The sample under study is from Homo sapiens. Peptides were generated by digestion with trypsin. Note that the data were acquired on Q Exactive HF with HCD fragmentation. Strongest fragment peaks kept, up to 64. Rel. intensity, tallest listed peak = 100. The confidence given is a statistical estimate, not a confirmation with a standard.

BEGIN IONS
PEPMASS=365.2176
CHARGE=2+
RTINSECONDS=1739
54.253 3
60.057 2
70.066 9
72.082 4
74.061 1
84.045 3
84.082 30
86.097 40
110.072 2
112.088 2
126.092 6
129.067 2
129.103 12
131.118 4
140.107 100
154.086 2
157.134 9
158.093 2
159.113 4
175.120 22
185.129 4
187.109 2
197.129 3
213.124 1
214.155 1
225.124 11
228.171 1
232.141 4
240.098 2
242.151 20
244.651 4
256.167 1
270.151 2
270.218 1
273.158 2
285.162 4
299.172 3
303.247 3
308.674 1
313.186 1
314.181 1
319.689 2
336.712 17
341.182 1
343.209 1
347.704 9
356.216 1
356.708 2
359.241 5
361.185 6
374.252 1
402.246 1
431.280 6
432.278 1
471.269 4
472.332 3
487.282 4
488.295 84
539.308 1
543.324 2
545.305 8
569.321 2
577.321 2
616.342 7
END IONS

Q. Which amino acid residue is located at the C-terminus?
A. Arginine (R)

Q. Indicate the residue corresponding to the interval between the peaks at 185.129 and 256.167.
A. Observed 71.038, residue mass 71.037, matched to alanine (A).

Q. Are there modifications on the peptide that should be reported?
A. Nope.

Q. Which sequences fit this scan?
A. LAALEGR (very likely)

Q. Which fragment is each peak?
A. 86.097 (imm. L/I); 175.120 (y1); 157.134 (a2); 545.305 (y5); 616.342 (y6); 361.185 (y3); 232.141 (y2); 185.129 (b2); 84.045 (imm. E-H2O); 356.708 (precursor-NH3++); 112.088 (imm. R-NH3); 273.158 (y5++); 158.093 (y1-NH3); 228.171 (a3); 256.167 (b3); 308.674 (y6++); 356.216 (precursor-H2O++)

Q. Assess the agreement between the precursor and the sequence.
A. Since the calculated m/z is 365.2163, the error works out to +3.5 ppm.

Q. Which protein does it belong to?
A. Pentraxin-4 (PTX4, Q96A99), residues 168 to 174.